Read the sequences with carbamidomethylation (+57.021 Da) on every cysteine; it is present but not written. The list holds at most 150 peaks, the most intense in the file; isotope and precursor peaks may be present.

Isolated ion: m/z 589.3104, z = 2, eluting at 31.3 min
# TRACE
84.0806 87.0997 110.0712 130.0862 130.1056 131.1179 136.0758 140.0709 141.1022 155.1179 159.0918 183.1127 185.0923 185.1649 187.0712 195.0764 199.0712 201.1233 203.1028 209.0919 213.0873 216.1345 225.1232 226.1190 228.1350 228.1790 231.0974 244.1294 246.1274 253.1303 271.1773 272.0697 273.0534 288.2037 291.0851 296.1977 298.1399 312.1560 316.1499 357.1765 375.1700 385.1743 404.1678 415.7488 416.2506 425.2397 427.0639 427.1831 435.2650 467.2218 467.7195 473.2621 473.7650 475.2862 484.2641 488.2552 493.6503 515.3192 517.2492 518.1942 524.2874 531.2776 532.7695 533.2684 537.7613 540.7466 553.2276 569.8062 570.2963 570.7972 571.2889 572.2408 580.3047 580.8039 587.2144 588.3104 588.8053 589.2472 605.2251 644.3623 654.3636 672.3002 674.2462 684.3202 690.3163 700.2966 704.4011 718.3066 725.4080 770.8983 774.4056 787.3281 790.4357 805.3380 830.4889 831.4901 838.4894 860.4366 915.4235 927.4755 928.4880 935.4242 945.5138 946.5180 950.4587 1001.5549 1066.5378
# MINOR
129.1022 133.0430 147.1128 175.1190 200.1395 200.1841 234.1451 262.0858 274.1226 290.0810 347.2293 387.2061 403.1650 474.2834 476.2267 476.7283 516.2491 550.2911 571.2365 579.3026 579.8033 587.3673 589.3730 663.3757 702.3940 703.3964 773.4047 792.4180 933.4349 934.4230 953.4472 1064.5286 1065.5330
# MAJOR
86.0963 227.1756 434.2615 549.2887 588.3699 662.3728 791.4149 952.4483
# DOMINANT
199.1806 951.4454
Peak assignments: 147.1128 y1+ +K | 234.1451 y2+ +S | 347.2293 y3+ +L | 434.2615 y4+ +S | 549.2887 y5+ +N(deam) | 662.3728 y6+ +I | 791.4149 y7+ +E | 951.4454 y8+ +C | 476.2267 y8++ | 1064.5286 y9+ +I | 532.7695 y9++ | 227.1756 b2+ +II | 387.2061 b3+ +C | 516.2491 b4+ +E | 129.1022 y1-H2O+ | 130.0862 y1-NH3+ | 216.1345 y2-H2O+ | 416.2506 y4-H2O+ | 531.2776 y5-H2O+ | 644.3623 y6-H2O+ | 773.4047 y7-H2O+ | 933.4349 y8-H2O+ | 934.4230 y8-NH3+ | 467.2218 y8-H2O++ | 199.1806 a2+ | 488.2552 a4+ | 183.1127 internal-SL-H2O | 201.1233 internal-SL | 246.1274 internal-IC-CO | 262.0858 internal-CE-CO | 272.0697 internal-CE-H2O | 274.1226 internal-IC | 290.0810 internal-CE | 298.1399 internal-IN(deam)S-H2O | 316.1499 internal-IN(deam)S | 403.1650 internal-ICE | 518.1942 internal-CEIN(deam) | 84.0806 Imm-K-NH3 | 86.0963 Imm-L/I | 133.0430 Imm-C(cam) | 87.0997 Imm-L/I M+1 | 130.1056 y1-H2O+ M+1 | 200.1841 a2+ M+1 | 228.1790 b2+ M+1 | 291.0851 internal-CE M+1 | 404.1678 internal-ICE M+1 | 435.2650 y4+ M+1 | 467.7195 y8-H2O++ M+1 | 476.7283 y8++ M+1 | 517.2492 b4+ M+1 | 533.2684 y9++ M+1 | 550.2911 y5+ M+1 | 663.3757 y6+ M+1 | 774.4056 y7-H2O+ M+1 | 792.4180 y7+ M+1 | 935.4242 y8-NH3+ M+1 | 952.4483 y8+ M+1 | 953.4472 y8+ M+2 | 1065.5330 y9+ M+1 | 1066.5378 y9+ M+2
Call: IICEIN(deam)SLSK
Reliability: 0.99
Elemental formula: C50H88N12O18S
Intensity explained: 74%
Residues the ladder does not order: none

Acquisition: Origin (species): Prevotella intermedia ATCC 25611 = DSM 20706. Sample conditions: strain: ATCC 25611. Enzyme: trypsin. MS/MS acquired on Orbitrap Fusion Lumos.